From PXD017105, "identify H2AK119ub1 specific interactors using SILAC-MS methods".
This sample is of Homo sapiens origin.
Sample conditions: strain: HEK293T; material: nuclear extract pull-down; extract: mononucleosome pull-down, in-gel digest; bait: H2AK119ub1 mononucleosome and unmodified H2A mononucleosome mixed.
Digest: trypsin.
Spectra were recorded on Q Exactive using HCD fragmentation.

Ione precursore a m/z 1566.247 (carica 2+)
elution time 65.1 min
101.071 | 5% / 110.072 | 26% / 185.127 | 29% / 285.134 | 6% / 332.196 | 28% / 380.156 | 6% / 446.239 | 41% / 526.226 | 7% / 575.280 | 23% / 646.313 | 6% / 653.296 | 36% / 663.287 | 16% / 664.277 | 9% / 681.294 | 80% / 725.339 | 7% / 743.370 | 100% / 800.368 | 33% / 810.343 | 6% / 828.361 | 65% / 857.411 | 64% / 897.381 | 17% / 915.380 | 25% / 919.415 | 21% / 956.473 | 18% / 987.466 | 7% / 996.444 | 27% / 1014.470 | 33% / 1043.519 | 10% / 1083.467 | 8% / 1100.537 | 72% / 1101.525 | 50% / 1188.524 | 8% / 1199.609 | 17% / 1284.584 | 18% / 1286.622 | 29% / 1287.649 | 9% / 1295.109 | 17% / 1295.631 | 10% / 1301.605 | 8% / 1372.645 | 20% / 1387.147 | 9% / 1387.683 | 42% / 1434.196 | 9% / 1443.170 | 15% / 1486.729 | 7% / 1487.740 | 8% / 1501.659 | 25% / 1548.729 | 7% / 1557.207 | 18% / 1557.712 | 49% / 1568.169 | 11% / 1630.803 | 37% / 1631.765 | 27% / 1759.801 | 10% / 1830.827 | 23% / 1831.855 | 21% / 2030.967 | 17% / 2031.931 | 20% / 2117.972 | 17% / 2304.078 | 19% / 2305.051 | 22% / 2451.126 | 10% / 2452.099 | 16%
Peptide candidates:
1. TEQGGAHFSVSSLAEGSVTSVGSVNPAENFR[Label:13C(6)15N(4)] (prob. 99%)
Calculated monoisotopic mass: 3130.4831 Da; Explained intensity: 74%; Cleavages seen: 24 of 30; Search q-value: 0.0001; Protein: X-ray repair cross-complementing protein 5 (XRCC5, P13010); Protein positions: 569-599; Taxon: Homo sapiens; Precursor neutral mass: 3130.479 Da; Stretches of unproven order: T1-Q3, G4-H7, G16-S17
Ions assigned:
ion	m/z
Q immonium	101.071
H immonium	110.072
y1	185.127
internal-HF	285.134
y2	332.196
y3	446.239
b6-H2O	526.226
y4	575.280
y5	646.313
a7	653.296
b7-H2O	663.287
b7-NH3	664.277
b7	681.294
y6	743.370
a8	800.368
b8-H2O	810.343
b8	828.361
y7	857.411
b9-H2O	897.381
b9	915.380
y8	956.473
b10-H2O	996.444
b10	1014.470
y9	1043.519
b11-H2O	1083.467
y10	1100.537
b12	1188.524
y11	1199.609
b13-NH3	1284.584
y12	1286.622
b13	1301.605
b14	1372.645
y28++	1387.147
y13	1387.683
y14	1486.729
y14 M+1	1487.740
parent-NH3++	1557.712
y16	1630.803
y20	2030.967
b21	2031.931